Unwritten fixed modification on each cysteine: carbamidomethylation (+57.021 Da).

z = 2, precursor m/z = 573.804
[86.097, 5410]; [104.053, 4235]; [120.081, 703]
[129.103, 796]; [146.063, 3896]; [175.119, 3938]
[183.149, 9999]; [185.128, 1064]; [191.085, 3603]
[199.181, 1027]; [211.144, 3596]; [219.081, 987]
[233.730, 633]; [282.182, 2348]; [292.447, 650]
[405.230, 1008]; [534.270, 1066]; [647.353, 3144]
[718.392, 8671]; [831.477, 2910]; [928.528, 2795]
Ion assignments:
y1 +R: 175.12
y3 +MV: 405.23
y4 +E: 534.27
y5 +L: 647.35
y6 +A: 718.39
y7 +L: 831.48
y8 +P: 928.53
b2 +MS: 219.08
a2: 191.09
int PL-CO: 183.15
int LA: 185.13
int PL: 211.14
int PLA: 282.18
immonium L/I: 86.10
immonium M: 104.05
Potential peptides:
1. MSPLALEMVR: medium
2. M(+15.99)APLALEMVR: very low
Different peptides fit this precursor.

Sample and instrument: organism=Microbacterium sp. LEw-1055. Experimental condition: strain: Viu22. For digestion, trypsin was used. Mass spectrometer used: Q Exactive HF.